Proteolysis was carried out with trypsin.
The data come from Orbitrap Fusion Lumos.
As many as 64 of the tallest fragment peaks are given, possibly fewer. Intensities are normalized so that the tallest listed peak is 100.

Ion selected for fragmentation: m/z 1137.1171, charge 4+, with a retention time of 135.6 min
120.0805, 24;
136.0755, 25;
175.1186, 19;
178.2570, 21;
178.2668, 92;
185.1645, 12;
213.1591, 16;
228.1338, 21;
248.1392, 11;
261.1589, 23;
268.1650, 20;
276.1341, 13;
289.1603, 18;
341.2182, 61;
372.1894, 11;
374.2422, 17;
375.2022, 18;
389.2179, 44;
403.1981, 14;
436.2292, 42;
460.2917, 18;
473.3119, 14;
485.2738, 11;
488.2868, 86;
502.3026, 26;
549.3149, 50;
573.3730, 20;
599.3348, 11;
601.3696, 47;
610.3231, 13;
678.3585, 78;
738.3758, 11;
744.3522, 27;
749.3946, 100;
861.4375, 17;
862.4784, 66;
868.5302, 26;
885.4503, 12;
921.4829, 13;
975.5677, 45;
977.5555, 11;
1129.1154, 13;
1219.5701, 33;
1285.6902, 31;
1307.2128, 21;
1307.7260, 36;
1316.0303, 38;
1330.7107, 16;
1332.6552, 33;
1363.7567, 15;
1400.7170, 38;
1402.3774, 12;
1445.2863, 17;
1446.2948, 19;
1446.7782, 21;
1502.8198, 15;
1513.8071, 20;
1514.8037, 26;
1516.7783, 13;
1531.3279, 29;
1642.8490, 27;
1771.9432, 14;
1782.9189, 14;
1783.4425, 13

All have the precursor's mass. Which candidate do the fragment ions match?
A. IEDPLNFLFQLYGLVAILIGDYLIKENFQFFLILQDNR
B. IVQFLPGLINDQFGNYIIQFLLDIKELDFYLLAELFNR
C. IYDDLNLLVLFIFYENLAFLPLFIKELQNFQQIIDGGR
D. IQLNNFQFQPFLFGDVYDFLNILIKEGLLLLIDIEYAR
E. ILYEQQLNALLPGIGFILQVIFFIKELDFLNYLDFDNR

Answer: B
Matching b and y ions: 3 for A, 22 for B, 2 for C, 3 for D and 3 for E.

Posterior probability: 99%
Fragment ions: 120.0805 [imm F], 136.0755 [imm Y], 175.1186 [y(1)], 185.1645 [a(2)], 213.1591 [b(2)], 228.1338 [internal VQ], 248.1392 [internal QF-CO], 261.1589 [internal FL], 268.1650 [internal LPG], 276.1341 [internal QF], 289.1603 [y(2)], 341.2182 [b(3)], 374.2422 [internal FLL], 375.2022 [y(6)^2], 389.2179 [internal QFL], 436.2292 [y(3)], 460.2917 [a(4)], 488.2868 [b(4)], 502.3026 [internal IIQF], 549.3149 [y(4)], 573.3730 [a(5)], 601.3696 [b(5)], 610.3231 [internal PGLIND], 678.3585 [y(5)], 749.3946 [y(6)], 862.4784 [y(7)], 868.5302 [b(8)], 975.5677 [y(8)], 1285.6902 [y(10)], 1307.2128 [y(21)^2], 1363.7567 [y(22)^2], 1400.7170 [y(11)], 1445.2863 [y(23)^2], 1513.8071 [y(12)], 1514.8037 [y(12)+i], 1642.8490 [y(13)], 1782.9189 [y(29)^2]